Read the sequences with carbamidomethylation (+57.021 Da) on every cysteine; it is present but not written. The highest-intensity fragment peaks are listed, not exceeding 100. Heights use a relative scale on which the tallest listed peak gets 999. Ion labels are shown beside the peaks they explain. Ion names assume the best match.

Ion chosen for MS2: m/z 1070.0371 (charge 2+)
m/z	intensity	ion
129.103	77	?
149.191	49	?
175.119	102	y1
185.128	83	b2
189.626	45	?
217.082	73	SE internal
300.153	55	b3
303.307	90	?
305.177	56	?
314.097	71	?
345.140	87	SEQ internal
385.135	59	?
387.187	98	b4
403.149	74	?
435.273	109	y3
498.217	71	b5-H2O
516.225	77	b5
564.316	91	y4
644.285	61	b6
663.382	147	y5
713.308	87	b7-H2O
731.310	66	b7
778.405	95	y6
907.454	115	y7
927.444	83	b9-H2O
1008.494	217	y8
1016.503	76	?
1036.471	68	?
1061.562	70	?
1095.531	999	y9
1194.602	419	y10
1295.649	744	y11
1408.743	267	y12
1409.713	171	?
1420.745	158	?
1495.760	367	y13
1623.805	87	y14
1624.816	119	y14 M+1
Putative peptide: LADSEQSLTVSTEDVEFLR (fairly confident)
Mass error: +10.2 ppm | Bonds covered: 16 of 18 | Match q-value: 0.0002 | Residues whose order the peaks leave open: L1-A2, F17-L18

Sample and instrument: Enzyme used for proteolysis: trypsin. The technique used to fragment the peptides was HCD.